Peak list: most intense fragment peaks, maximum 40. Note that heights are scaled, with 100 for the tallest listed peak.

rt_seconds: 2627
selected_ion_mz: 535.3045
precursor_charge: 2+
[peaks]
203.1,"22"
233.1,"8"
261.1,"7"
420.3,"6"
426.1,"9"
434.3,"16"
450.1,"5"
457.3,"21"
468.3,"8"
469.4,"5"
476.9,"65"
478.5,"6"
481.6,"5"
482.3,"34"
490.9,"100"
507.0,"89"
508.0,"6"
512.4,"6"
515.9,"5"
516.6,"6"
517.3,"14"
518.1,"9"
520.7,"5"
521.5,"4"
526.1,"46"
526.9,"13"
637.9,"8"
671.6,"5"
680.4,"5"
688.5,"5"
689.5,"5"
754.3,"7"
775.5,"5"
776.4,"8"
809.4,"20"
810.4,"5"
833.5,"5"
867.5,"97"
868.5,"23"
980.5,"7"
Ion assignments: 203.1 (y2), 233.1 (a2), 261.1 (b2), 434.3 (b7++), 490.9 (b8++), 526.1 (prec-H2O++), 680.4 (y6), 754.3 (b6), 809.4 (y7), 810.4 (y7 isotope), 867.5 (b7), 868.5 (b7 isotope), 980.5 (b8)
Sequences that fit: {"FLENHLLLA": "80%", "PNINMALLLA": "20%"}
More than one peptide fits the precursor and some of the fragments.
Neutral mass: 1068.594 Da

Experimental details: Synthetic tryptic peptide pools, 1 h LC gradient, Orbitrap Fusion Lumos, DDA with HCD, ion trap CID, ETD fragmentation methods. Sample details: run type: standard; material: synthetic tryptic peptide pool. Which fragmentation method? CID. MS2 resolution: low (0.5 m/z tolerance). The peptides are synthetic standards.